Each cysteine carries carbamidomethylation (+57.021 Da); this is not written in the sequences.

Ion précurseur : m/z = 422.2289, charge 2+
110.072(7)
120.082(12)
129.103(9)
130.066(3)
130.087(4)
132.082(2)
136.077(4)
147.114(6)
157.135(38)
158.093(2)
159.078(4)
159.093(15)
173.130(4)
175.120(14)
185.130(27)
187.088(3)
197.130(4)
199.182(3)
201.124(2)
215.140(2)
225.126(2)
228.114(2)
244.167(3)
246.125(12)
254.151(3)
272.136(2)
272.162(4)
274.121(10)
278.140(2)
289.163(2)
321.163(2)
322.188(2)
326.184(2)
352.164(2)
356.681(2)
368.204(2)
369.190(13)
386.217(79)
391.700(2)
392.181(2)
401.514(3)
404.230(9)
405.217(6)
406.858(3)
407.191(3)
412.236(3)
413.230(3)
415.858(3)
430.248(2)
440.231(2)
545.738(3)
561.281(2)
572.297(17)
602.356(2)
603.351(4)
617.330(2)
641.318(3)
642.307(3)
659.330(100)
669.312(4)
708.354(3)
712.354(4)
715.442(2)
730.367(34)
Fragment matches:
mz,ion
175.12,y1 +R
289.16,y2 +N
386.22,y3 +P
572.30,y4 +W
659.33,y5 +S
730.37,y6 +A
185.13,b2 +LA
272.16,b3 +S
158.09,y1-NH3
272.14,y2-NH3
368.20,y3-H2O
369.19,y3-NH3
278.14,y4-NH3 2+
641.32,y5-H2O
642.31,y5-NH3
321.16,y5-H2O 2+
712.35,y6-H2O
356.68,y6-H2O 2+
254.15,b3-H2O
440.23,b4-H2O
157.14,a2
244.17,a3
159.08,int(AS)
246.13,int(SW-CO)
274.12,int(SW)
159.09,W immonium
Candidate: LASWPNR
Reliability: 0.99
Not ruled out: nothing close
Modifications: none
Theoretical neutral mass: 842.4399 Da
Precursor mass error: +4.0 ppm
Explained intensity: 75%
Bonds covered: 6 of 6
Source protein: E3 ubiquitin-protein ligase RNF26 (RNF26, Q9BY78)
Taxon: Homo sapiens
Precursor neutral mass: 842.443 Da
Stretches of unproven order: none

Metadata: Sample species: Homo sapiens. How were the ions fragmented? By HCD.